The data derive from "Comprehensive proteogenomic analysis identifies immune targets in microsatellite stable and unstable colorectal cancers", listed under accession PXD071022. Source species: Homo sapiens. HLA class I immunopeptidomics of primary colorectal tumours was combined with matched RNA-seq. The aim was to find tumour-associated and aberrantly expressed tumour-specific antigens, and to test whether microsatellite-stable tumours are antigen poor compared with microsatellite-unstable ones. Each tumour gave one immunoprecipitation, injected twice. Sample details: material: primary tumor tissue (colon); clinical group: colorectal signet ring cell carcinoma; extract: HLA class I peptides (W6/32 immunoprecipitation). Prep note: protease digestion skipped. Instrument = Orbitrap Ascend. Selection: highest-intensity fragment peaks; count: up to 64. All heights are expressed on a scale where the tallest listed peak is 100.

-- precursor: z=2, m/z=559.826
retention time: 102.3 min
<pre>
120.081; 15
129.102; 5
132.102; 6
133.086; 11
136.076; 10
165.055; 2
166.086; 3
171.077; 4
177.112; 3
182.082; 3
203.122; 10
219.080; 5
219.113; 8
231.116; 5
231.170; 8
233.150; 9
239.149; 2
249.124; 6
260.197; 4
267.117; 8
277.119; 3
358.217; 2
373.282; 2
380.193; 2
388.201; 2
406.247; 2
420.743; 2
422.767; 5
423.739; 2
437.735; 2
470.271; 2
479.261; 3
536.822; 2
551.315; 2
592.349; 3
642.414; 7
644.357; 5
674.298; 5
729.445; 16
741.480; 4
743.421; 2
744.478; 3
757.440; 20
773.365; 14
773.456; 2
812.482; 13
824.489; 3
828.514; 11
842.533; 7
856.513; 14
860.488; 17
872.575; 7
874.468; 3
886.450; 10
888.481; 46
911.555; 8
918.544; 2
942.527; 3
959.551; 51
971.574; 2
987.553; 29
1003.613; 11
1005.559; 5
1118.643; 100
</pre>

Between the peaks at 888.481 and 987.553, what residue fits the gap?
Delta = 99.072; match: valine (V) (residue mass 99.068).

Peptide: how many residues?
9 residues.

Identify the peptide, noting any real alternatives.
DMKRLIMVL [firm, 99%]

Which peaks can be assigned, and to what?
  132.102 y1 +L
  231.170 y2 +V
  744.478 y6
  872.575 y7 +K
  1003.613 y8 +M
  644.357 b5
  757.440 b6 +I
  888.481 b7 +M
  987.553 b8 +V
  219.080 a2
  729.445 a6
  860.488 a7
  959.551 a8
  551.315 precursor-NH3(2+)
  1118.643 precursor
  358.217 internal LIM